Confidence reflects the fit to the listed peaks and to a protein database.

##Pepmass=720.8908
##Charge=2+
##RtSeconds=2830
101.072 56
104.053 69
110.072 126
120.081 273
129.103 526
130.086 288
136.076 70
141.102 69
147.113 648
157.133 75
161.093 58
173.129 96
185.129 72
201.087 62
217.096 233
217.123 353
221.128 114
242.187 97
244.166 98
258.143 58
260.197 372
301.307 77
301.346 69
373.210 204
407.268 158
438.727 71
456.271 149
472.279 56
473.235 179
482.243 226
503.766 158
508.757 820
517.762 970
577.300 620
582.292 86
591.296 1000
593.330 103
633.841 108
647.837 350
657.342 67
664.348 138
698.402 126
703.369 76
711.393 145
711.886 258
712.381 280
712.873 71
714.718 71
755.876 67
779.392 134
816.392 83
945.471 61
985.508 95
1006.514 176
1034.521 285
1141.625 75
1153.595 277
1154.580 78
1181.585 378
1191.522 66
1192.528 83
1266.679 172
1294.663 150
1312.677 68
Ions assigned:
y1 +K	147.11
y2 +L	260.20
y3 +F	407.27
y9	985.51
y11^2 +WR	664.35
b3 +IWR	456.27
b4 +H	593.33
b6 +EG	779.39
b7^2 +P	438.73
b8^2 +S	482.24
b9 +A	1034.52
b9^2	517.76
b10 +F	1181.59
b10^2	591.30
b11 +L	1294.66
b11^2	647.84
y1-H2O	129.10
y1-NH3	130.09
y2-H2O	242.19
b8-H2O	945.47
b8-H2O^2	473.24
b9-H2O^2	508.76
b10-H2O^2	582.29
a9	1006.51
a10	1153.60
a11	1266.68
p-H2O^2	711.89
p-NH3^2	712.38
imm(H)	110.07
imm(F)	120.08
Candidates, best first:
- IWRHEGPSAFLK, 99%
Elemental formula: C68H101N19O16 | Monoisotopic mass: 1439.7674 Da | Error: -0.2 ppm | Source protein: Mitochondrial glutamate carrier 1 (Slc25a22, Q9D6M3) | Organism: Mus musculus | Observed mass: 1439.767 Da | Residues whose order the peaks leave open: W2-R3, E5-G6

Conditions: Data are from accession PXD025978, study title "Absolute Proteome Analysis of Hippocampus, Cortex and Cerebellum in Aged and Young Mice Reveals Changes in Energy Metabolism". The analysed material came from Mus musculus. Sample conditions: strain: C57BL/10J; extract: SDS lysate, MED FASP LysC and trypsin digest. Protein digestion was performed with trypsin. Recorded with HCD fragmentation (instrument: Q Exactive HF).